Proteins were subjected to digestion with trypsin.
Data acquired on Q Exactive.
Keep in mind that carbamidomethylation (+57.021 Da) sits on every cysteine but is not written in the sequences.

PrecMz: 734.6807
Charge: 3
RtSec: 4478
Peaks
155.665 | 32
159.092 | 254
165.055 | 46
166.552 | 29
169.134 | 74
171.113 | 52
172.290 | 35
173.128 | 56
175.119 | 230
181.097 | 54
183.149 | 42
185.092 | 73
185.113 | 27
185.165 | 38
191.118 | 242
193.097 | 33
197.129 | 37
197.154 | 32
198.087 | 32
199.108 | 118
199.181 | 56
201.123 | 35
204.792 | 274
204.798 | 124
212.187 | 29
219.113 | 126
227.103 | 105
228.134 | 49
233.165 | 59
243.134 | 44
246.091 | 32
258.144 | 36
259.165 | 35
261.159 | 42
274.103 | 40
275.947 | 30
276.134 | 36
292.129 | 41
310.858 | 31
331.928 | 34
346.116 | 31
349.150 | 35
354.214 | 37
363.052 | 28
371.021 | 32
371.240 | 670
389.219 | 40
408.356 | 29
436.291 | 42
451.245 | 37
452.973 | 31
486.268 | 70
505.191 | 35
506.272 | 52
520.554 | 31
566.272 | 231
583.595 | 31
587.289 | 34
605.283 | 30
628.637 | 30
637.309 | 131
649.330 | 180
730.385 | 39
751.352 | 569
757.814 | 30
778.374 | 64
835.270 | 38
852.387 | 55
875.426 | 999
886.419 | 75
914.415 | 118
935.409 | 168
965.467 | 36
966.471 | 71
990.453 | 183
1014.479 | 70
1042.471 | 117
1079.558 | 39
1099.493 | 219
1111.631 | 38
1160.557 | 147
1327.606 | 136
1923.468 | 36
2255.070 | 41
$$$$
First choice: unknown